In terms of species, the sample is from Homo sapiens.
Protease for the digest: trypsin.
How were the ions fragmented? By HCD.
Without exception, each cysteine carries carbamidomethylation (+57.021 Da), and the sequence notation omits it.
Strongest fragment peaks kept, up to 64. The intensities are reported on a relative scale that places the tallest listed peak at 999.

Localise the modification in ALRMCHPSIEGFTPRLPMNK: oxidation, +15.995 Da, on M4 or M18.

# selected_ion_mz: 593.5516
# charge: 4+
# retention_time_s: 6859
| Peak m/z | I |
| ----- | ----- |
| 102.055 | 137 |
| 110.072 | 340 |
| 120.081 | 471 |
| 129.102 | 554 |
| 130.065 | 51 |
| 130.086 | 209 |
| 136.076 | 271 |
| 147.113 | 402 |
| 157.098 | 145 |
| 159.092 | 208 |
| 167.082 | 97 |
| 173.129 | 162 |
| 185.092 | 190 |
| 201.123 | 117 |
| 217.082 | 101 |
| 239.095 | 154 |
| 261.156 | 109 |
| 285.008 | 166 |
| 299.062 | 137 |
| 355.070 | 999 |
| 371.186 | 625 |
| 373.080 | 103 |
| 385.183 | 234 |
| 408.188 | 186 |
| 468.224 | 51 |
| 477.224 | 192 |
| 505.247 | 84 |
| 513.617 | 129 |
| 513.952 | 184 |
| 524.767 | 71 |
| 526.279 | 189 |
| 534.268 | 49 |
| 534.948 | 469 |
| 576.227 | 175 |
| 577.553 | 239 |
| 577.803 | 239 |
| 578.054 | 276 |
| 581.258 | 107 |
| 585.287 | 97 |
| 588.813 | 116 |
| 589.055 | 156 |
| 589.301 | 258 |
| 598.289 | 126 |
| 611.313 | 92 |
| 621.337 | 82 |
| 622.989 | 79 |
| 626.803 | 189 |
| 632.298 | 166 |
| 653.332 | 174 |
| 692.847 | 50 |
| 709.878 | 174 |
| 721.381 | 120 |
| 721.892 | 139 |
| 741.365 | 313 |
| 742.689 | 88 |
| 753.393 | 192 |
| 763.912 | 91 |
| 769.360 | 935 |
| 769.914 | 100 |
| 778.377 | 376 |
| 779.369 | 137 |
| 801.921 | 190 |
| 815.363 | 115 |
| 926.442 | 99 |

A fit to b6++ at 385.183, y14+++ at 534.948 and b6+ at 769.360 is obtained with M18 and not with M4. The modification sits at M18, so the peptide is ALRMCHPSIEGFTPRLPM(+15.99)NK.

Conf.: confident, 99%
Peak annotations: {"102.055": "imm(E)", "110.072": "imm(H)", "120.081": "imm(F)", "129.102": "y1-H2O+", "130.086": "y1-NH3+", "147.113": "y1+", "157.098": "PS-CO internal", "167.082": "PS-H2O internal", "173.129": "SI-CO internal", "185.092": "PS internal", "201.123": "SI internal", "261.156": "y2+", "385.183": "b6++", "408.188": "y3+", "468.224": "b8-H2O++", "477.224": "b8++", "505.247": "y4+", "524.767": "b9-H2O++", "534.948": "y14+++", "577.553": "parent-CH4SO++++", "577.803": "parent-CH4SO++++ isotope", "578.054": "parent-CH4SO++++ 2nd isotope", "585.287": "b15+++", "588.813": "y10++", "589.055": "parent-H2O++++", "589.301": "parent-NH3++++", "598.289": "b10++", "621.337": "y11-CH4SO++", "622.989": "b16+++", "626.803": "b11++", "632.298": "b5+", "653.332": "y11++", "709.878": "y12++", "741.365": "a6+", "753.393": "y13++", "769.360": "b6+", "801.921": "y14++"}